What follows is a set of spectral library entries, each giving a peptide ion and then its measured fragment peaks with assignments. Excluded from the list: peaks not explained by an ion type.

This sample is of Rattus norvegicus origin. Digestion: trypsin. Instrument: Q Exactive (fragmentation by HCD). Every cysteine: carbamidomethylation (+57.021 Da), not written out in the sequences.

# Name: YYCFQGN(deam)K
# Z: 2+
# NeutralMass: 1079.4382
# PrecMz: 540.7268
mz	rel_int (%)	ion
147.113	74	y1
262.140	15	y2
299.139	100	a2
319.162	40	y3
327.135	16	b2
429.206	15	y4-18
430.190	22	y4-17
594.287	23	y5
754.318	73	y6
917.379	36	y7
Match confidence: 99%

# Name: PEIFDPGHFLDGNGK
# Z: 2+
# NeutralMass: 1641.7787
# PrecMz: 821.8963
mz	rel_int (%)	ion
147.113	25	y1
199.108	37	a2
204.134	13	y2
227.103	100	b2
340.188	42	b3
375.199	12	y4
521.260	9	y10^2
602.281	34	b5
603.303	15	y6
667.321	12	int PGHFLD
750.370	12	y7
1023.508	12	y10-18
1024.496	14	y10-17
1041.506	95	y10
1156.532	17	y11
1303.583	14	y12
1416.672	12	y13
Match confidence: 99%